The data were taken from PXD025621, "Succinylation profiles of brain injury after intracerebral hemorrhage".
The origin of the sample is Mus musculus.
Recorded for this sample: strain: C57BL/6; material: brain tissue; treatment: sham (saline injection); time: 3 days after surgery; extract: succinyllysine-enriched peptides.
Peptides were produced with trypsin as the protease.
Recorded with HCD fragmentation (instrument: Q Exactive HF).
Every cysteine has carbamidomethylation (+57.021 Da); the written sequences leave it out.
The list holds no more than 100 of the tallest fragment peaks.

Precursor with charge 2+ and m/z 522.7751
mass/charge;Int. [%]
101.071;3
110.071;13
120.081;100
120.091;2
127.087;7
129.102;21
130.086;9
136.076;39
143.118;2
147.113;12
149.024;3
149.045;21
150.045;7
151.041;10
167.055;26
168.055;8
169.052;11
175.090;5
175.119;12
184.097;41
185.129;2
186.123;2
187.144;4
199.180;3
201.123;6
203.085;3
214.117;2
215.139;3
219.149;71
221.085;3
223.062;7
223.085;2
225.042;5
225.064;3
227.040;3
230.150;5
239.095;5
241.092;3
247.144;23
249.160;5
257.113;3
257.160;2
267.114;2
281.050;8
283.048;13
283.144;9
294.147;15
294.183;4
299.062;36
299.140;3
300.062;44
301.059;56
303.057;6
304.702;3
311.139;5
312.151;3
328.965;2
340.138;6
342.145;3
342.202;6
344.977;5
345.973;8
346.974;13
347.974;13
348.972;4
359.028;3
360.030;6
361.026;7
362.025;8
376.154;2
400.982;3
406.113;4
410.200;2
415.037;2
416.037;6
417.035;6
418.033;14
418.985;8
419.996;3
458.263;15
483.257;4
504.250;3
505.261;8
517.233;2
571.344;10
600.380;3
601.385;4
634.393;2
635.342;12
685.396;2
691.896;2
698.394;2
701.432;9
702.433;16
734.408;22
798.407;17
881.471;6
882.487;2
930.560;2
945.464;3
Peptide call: VFYLK(+100.02)M(+15.99)K
Estimated confidence: 0.99
Alternative assignments: -
Modified residues: succinylation on K5 and oxidation on M6 | Chemical formula: C50H77N9O13S | Share of listed intensity explained: 39% | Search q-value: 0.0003 | Observed mass: 1043.536 Da | Order not shown by the fragments: L4-K5
Labelled peaks:
mz,ion
120.08,immonium F
129.10,y1-H2O
130.09,y1-NH3
136.08,immonium Y
147.11,y1
219.15,a2
230.15,y2-CH4SO
247.14,b2
294.15,y2
410.20,b3
458.26,y3-CH4SO
504.25,y3-H2O
505.26,internal YLK(+100.02)
571.34,y4-CH4SO
635.34,y4
734.41,y5-CH4SO
798.41,y5
881.47,y6-CH4SO
945.46,y6